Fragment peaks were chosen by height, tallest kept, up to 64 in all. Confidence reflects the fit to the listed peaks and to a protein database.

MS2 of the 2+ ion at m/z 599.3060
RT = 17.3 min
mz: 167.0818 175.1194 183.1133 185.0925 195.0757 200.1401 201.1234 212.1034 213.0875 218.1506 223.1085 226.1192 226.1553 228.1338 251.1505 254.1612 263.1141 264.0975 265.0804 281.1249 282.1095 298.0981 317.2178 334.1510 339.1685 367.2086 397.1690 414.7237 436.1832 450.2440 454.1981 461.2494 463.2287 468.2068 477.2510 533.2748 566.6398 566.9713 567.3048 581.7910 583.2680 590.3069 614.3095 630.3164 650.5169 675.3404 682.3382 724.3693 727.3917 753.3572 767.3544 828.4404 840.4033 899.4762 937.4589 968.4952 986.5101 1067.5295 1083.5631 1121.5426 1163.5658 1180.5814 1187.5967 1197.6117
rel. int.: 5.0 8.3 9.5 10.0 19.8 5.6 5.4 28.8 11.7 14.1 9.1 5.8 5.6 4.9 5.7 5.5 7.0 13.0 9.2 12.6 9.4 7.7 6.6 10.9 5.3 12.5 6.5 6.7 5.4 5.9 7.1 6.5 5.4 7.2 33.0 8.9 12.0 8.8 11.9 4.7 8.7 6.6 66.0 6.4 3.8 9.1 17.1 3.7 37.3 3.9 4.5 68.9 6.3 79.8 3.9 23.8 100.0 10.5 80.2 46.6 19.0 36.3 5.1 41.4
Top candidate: NPSATIHC[Carbamidomethyl]VAK
Est. probability: 99%
Mods: carbamidomethylation on C8 | Chemical formula: C50H84N16O16S | Monoisotopic mass: 1196.5972 Da | Bonds covered: 9 of 10 | Source protein: Gamma-glutamylcyclotransferase (ggctb, A0A6P6R0Q0) | Protein positions: 83-93 | Neutral mass: 1196.597 Da
Fragment ions:
- PS-H2O internal, 167.0818
- PS internal, 185.0925
- b(2)-NH3, 195.0757
- y(2)-H2O, 200.1401
- y(2)-NH3, 201.1234
- b(2), 212.1034
- y(2), 218.1506
- IH internal, 251.1505
- b(3)-H2O, 281.1249
- b(3)-NH3, 282.1095
- HC[Carbamidomethyl] internal, 298.0981
- y(3), 317.2178
- HC[Carbamidomethyl]V internal, 397.1690
- y(7)^2, 414.7237
- y(8)^2, 450.2440
- b(5)-NH3, 454.1981
- HC[Carbamidomethyl]VA internal, 468.2068
- y(4), 477.2510
- y(10)-H2O^2, 533.2748
- precursor-H2O^2, 590.3069
- y(5), 614.3095
- y(6), 727.3917
- y(7), 828.4404
- y(8), 899.4762
- y(9)-H2O, 968.4952
- y(9), 986.5101
- y(10), 1083.5631
- precursor, 1197.6117

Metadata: The sample is from Carassius carassius. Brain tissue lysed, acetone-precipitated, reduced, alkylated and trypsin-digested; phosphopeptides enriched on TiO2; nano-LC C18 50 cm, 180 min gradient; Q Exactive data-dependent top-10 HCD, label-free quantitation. The sample: material: brain; extract: phosphopeptides (TiO2 enrichment). The proteins underwent trypsin digestion. Measurements were performed with Q Exactive as the instrument.